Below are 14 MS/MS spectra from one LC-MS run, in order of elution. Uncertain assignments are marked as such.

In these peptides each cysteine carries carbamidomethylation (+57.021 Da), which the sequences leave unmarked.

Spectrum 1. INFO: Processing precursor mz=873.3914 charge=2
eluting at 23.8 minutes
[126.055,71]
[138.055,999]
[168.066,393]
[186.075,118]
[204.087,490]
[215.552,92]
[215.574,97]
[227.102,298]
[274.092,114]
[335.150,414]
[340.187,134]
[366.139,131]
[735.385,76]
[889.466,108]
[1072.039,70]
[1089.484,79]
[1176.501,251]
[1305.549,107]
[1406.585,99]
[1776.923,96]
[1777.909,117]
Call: PELTESSGSASHIDCR (90%)
Peak identities:
ion	m/z
y2	335.150
b2	227.102
y11	1176.501
b3	340.187
y12	1305.549
y13	1406.585
y10	1089.484

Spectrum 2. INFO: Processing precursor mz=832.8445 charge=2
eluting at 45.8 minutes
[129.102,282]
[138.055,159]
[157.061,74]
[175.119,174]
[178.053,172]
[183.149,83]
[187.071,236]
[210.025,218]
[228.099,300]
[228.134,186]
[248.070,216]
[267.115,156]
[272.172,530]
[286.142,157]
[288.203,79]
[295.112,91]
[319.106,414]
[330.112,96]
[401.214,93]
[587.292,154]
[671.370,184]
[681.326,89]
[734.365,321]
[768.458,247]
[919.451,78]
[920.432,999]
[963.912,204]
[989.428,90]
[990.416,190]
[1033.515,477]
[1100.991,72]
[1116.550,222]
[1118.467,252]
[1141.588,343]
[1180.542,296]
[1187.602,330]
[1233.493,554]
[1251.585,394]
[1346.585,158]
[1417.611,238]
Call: SCALDQ[+0.9840]NCQWEPR (40%); SCALDQNCQ[+0.9840]WEPR (40%); SCALDQN[+0.9840]CQWEPR (15%)
Peak identities, assuming the first:
ion	m/z
y9	1233.493
y2	272.172
b3	319.106
y8	1118.467
y11	1417.611
b2	248.070
y1	175.119
y10	1346.585
y4	587.292
y3	401.214
y7	989.428

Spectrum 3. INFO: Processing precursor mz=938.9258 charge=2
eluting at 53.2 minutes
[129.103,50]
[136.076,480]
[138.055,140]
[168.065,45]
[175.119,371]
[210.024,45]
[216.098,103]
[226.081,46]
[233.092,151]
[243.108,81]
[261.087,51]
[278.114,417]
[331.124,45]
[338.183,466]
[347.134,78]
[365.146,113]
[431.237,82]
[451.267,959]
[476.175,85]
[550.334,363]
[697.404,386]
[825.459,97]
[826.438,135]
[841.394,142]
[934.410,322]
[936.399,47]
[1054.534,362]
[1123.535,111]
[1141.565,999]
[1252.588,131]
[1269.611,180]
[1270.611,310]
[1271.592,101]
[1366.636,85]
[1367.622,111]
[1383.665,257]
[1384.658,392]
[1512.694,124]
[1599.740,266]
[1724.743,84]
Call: YNSQ[+0.9840]NQSNNQ[+0.9840]FVLYR (35%); YNSQ[+0.9840]NQSNN[+0.9840]QFVLYR (15%); YNSQNQ[+0.9840]SNNQ[+0.9840]FVLYR (10%); YNSQ[+0.9840]NQSN[+0.9840]NQFVLYR (10%); other (30%)
Peak identities, assuming the first:
ion	m/z
y9	1141.565
y3	451.267
immonium Y	136.076
y2	338.183
b2	278.114
y11 13C	1384.658
y5	697.404
y1	175.119
y4	550.334
y8	1054.534
y13	1599.740
y11	1383.665
y10	1269.611
y6	826.438
y10-17	1252.588
b3	365.146
internal QS	216.098
y11-17	1366.636
b4-18	476.175
internal NQ	243.108
b3-18	347.134
b2-17	261.087
internal NSQ[+0.9840]	331.124

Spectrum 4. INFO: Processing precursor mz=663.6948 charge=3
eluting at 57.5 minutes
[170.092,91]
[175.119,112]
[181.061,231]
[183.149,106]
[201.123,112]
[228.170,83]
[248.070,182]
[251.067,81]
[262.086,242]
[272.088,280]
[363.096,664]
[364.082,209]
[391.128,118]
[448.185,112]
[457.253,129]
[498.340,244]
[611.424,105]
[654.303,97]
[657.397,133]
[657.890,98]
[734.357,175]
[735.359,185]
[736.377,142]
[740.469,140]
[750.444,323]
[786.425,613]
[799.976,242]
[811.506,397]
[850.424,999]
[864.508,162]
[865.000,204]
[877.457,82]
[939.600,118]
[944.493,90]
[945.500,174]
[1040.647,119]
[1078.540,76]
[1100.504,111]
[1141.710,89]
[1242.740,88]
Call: NM[+15.9949]EVSVATTTKAQ[+0.9840]IPILR (99%)
Peak identities:
ion	m/z
y7	811.506
y14^2	750.444
y4	498.340
b2	262.086
y15^2	799.976
y16^2	864.508
y6	740.469
y12^2	657.397
y9	1040.647
b3	391.128
y8	939.600
y1	175.119
y5	611.424
y11	1242.740

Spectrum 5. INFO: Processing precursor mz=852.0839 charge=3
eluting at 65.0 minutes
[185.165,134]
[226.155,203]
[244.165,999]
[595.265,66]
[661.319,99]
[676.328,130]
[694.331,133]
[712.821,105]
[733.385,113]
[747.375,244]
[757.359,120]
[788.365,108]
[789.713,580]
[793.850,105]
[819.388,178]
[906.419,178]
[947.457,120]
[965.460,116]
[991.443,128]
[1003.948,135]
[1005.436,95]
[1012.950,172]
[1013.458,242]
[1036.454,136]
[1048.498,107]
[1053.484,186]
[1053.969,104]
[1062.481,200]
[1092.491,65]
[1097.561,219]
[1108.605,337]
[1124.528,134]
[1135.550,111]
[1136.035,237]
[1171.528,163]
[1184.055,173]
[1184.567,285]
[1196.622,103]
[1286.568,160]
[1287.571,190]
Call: VLSALTSDNHGATYAFSGTHYWR (90%)
Peak identities:
ion	m/z
y10	1287.571
y8	1053.484
y7	906.419
y6	819.388
y21^2	1171.528
y8-17	1036.454
y9	1124.528
a2	185.165
b19^2	947.457
y4	661.319
y19^2	1092.491

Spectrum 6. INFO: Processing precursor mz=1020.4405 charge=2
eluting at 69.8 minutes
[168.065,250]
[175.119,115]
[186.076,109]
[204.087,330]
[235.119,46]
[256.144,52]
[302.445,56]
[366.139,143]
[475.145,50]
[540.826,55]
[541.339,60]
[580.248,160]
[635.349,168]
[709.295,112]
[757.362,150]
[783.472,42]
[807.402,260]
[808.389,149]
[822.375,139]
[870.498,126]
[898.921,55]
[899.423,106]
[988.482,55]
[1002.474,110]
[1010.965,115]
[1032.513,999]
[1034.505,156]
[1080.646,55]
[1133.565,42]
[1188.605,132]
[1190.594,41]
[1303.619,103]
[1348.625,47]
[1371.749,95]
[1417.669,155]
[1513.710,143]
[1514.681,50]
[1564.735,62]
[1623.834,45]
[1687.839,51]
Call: CGPCFNN[+0.9840]GVPILEGTSCR isolated at M+1 (90%)
Peak identities:
ion	m/z
y9	1032.513
y5	580.248
y13	1417.669
y7	822.375
y11	1188.605
y1	175.119
y6	709.295
y12	1303.619
y14	1564.735
b4	475.145

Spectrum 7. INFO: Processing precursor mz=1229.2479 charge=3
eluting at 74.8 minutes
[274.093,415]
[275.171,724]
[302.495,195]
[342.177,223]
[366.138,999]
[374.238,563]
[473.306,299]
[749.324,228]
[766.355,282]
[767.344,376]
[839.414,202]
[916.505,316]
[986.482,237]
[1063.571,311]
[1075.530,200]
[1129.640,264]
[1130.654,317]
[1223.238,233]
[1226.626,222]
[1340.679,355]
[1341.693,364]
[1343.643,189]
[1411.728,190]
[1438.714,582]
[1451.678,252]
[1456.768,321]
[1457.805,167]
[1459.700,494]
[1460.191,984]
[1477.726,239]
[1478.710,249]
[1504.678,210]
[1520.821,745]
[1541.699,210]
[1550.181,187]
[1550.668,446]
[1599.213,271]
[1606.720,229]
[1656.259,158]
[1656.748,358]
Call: NVQFNYPHTSVTDVTQNN[+0.9840]FHNYFGGSEIVVAGK isolated at M+1 (25%); NVQFN[+0.9840]YPHTSVTDVTQ[+0.9840]NNFHNYFGGSEIVVAGK (20%); NVQFN[+0.9840]YPHTSVTDVTQN[+0.9840]NFHNYFGGSEIVVAGK (15%); NVQFN[+0.9840]YPHTSVTDVTQNN[+0.9840]FHNYFGGSEIVVAGK (15%); other (25%)
Peak identities, assuming the first:
ion	m/z
y27^2	1460.191
y3	275.171
y4	374.238
y13 13C	1341.693
b29^2 13C	1656.748
y13	1340.679
y10	916.505
y11	1063.571
y5	473.306
b6	766.355
y27-17^2	1451.678
y14	1477.726
prec-17^3	1223.238
b28^2	1606.720
b6-17	749.324
b3	342.177
y12	1226.626
b27^2	1550.181
b29^2	1656.259

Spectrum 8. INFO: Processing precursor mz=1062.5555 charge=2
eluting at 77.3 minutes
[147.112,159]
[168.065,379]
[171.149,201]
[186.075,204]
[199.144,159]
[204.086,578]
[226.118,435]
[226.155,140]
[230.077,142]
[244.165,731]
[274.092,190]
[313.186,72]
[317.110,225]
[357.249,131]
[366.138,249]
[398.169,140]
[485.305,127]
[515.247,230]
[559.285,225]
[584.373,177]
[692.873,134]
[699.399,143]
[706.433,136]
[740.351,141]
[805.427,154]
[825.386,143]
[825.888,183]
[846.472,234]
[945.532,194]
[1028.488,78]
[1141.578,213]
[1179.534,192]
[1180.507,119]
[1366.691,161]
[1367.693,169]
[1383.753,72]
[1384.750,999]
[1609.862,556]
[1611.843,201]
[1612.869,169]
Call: VVNN[+0.9840]SPQPQN[+0.9840]VVFDVQIPK (50%); VVNN[+0.9840]SPQPQ[+0.9840]NVVFDVQIPK (45%)
Peak identities, assuming the first:
ion	m/z
y12	1384.750
y2	244.165
y14	1609.862
internal PQ	226.118
y7	846.472
b5	515.247
internal NN[+0.9840]S	317.110
a2	171.149
y8	945.532
y5	584.373
y12-17	1367.693
b2	199.144
y1	147.112
y14^2	805.427
y6	699.399
internal NN[+0.9840]	230.077
b7	740.351
y2-18	226.155
y12^2	692.873
y3	357.249
y4	485.305
b3	313.186

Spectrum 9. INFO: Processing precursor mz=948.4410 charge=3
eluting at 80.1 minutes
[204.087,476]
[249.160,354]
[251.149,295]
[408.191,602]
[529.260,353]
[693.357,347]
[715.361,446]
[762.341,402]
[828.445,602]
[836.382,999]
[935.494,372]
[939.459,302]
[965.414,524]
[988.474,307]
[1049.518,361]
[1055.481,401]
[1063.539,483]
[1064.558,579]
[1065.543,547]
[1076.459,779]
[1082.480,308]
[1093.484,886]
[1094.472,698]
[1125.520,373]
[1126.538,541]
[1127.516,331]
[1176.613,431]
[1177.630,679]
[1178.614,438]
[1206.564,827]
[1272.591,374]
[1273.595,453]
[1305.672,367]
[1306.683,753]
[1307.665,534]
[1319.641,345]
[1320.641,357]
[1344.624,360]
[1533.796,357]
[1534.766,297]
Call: DGEKVSVLCQEN[+0.9840]YLIQEGEEITCK isolated at M+1 (90%)
Peak identities:
ion	m/z
y7	836.382
y9	1093.484
y10	1206.564
y9-17	1076.459
y3	408.191
b8	828.445
y8	965.414
b7	715.361
b13^2	762.341
y17-18^2	1055.481
y11 13C	1320.641
b5	529.260
y11	1319.641
b9	988.474
b16^2	939.459

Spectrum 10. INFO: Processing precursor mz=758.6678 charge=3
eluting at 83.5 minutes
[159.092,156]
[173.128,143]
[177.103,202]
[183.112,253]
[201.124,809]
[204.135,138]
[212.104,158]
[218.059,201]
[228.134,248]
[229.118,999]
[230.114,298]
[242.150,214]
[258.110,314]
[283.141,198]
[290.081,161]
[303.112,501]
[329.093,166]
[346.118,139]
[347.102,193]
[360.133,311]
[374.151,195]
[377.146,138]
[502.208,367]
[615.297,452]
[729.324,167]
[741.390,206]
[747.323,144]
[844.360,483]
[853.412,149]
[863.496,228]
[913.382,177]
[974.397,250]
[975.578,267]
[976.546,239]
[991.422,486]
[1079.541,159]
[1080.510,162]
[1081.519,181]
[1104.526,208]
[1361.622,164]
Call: AACAQLNDFLQEYGTQ[+0.9840]GCQV (45%); AACAQLNDFLQEYGTQGCQV isolated at M+1 (35%); AACAQLNDFLQEYGTQGCQ[+0.9840]V (5%); other (15%)
Peak identities, assuming the first:
ion	m/z
y2-17	229.118
b3	303.112
b9	991.422
b8	844.360
b6	615.297
b5	502.208
internal QE	258.110
internal CAQ	360.133
internal QE-28	230.114
b9-17	974.397
y2-18	228.134
internal QL	242.150
b10	1104.526
internal GC	218.059
b4	374.151
internal Q[+0.9840]GC	347.102
y8	913.382
b7	729.324
b12	1361.622
internal GCQ	346.118
internal NDF	377.146

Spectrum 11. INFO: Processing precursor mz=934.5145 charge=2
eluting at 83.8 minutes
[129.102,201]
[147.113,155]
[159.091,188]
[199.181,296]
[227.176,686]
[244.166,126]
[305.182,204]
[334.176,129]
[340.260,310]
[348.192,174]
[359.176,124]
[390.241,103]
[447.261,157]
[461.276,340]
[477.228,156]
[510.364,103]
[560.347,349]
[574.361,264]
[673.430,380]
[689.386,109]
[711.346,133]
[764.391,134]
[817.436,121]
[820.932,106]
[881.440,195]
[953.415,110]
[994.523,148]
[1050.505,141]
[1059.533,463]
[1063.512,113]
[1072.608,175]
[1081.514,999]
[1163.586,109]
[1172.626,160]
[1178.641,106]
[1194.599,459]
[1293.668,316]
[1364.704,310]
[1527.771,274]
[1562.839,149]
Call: LLIGYENGTVVFWDLK isolated at M+1 (35%); other (65%)
Peak identities:
ion	m/z
b2	227.176
b5	560.347
b3	340.260
a2	199.181
y13	1527.771
y1-18	129.102
immonium W	159.091
internal LIGY	447.261
y1	147.113
y13^2	764.391
internal IGY	334.176
b6	689.386
y10	1178.641
y14^2	820.932

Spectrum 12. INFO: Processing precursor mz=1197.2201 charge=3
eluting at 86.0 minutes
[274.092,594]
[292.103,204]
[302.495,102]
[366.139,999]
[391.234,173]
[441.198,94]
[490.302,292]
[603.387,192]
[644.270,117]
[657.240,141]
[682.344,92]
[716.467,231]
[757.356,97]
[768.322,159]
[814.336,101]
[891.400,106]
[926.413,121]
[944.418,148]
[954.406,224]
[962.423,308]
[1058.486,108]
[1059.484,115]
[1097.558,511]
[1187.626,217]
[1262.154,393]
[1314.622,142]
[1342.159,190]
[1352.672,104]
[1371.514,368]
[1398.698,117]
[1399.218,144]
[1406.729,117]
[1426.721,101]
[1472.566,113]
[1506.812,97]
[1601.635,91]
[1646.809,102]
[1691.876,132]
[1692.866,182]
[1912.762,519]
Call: CSGTEASVVAPPPVVLLPDVETPSEEDCMFGN[+0.9840]GK (60%); other (40%)
Peak identities:
ion	m/z
y17	1912.762
y12	1371.514
b10	962.423
internal PPPVV	490.302
internal PPPVVL	603.387
internal PPPV	391.234
b10-18	944.418
y24^2	1314.622
b11	1059.484
y13	1472.566
b9	891.400
b14	1352.672
y7	814.336
internal PDVE	441.198
y14	1601.635

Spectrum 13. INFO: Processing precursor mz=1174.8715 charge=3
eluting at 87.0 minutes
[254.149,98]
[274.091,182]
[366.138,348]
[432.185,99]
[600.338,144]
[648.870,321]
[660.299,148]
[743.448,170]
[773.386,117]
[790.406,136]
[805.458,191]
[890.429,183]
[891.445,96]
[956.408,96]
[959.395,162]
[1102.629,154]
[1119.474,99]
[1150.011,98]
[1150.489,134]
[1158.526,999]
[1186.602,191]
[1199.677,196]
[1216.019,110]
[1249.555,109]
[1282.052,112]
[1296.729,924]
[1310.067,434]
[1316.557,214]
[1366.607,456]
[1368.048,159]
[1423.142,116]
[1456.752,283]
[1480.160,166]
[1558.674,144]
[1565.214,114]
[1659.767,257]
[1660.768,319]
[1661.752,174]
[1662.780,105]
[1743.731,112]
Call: TAGYGINILGMDPLSTPFDN[+0.9840]EFYNGLCNRDR isolated at M+1 (85%); other (15%)
Peak identities:
ion	m/z
y19^2	1158.526
y23^2	1366.607
y22^2	1310.067
y7	890.429
y25^2	1480.160
y15^2	959.395
b7-17	660.299
y12	1558.674
b8	790.406
y9-17	1150.489
b8-17	773.386
y24^2	1423.142
y27^2	1565.214
y20^2	1216.019
b5-18	432.185
y19-17^2	1150.011

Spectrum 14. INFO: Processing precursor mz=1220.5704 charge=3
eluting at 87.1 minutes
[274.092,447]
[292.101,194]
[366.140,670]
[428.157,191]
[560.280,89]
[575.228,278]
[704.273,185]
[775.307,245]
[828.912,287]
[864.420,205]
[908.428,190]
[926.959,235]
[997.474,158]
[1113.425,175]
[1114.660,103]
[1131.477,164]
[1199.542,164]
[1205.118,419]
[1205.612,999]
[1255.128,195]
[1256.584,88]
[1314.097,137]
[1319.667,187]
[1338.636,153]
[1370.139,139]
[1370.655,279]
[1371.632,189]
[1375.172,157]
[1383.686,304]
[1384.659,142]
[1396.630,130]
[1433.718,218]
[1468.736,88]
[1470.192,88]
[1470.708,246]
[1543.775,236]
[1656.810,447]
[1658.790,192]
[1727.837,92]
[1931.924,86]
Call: GDQDATMSILDISM[+15.9949]MTGFAPDTDDLKQLANGVDR isolated at M+2 (30%); GDQDATMSILDISMM[+15.9949]TGFAPDTDDLKQLANGVDR isolated at M+2 (25%); other (45%)
Peak identities, assuming the first:
ion	m/z
y15	1656.810
y15^2	828.912
y16^2	864.420
y22^2	1199.542
y25^2	1370.139
y16	1727.837
y5	560.280
y27^2	1470.192
y18	1931.924

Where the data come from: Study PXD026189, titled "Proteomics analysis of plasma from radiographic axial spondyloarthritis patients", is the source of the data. Derived from Homo sapiens. The sample: material: depleted plasma; treatment: adalimumab; clinical group: axial spondyloarthritis, responder. Cleaved with trypsin. Instrument = Q Exactive HF.